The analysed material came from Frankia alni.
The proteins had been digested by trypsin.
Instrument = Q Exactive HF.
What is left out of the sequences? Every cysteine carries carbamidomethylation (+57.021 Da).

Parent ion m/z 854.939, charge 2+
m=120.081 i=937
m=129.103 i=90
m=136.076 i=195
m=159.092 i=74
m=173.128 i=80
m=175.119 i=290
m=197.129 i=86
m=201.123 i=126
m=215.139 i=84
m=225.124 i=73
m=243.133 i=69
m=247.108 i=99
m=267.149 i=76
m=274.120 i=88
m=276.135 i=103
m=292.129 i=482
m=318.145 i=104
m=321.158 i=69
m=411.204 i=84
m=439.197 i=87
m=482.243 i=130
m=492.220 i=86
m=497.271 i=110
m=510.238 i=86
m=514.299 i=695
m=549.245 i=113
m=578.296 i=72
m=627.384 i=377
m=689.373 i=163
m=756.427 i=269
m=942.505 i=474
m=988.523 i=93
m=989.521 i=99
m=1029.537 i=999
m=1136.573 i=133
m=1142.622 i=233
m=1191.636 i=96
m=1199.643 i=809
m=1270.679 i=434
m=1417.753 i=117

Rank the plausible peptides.
SGFFAGLSWELPLER, 99%

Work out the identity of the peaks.
immonium F (120.081) | immonium W (159.092) | int(LS-CO) (173.128) | y1 (175.119) | int(LS) (201.123) | int(EL-CO) (215.139) | int(EL-H2O) (225.124) | int(EL) (243.133) | b3-H2O (274.120) | int(FAG) (276.135) | b3 (292.129) | a4 (411.204) | b4 (439.197) | a5 (482.243) | b5-H2O (492.220) | y4-NH3 (497.271) | b5 (510.238) | y4 (514.299) | b6-H2O (549.245) | y5 (627.384) | y6 (756.427) | y7 (942.505) | y8 (1029.537) | y9 (1142.622) | y10 (1199.643) | y11 (1270.679) | y12 (1417.753)

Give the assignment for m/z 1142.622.
Ion y9 is the peak at m/z 1142.622: the last 9 residues (LSWELPLER), charge 1+.

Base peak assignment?
That peak, m/z 1029.537, is y8: the last 8 residues (SWELPLER), charge 1+.

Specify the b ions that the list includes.
b3, b4 and b5.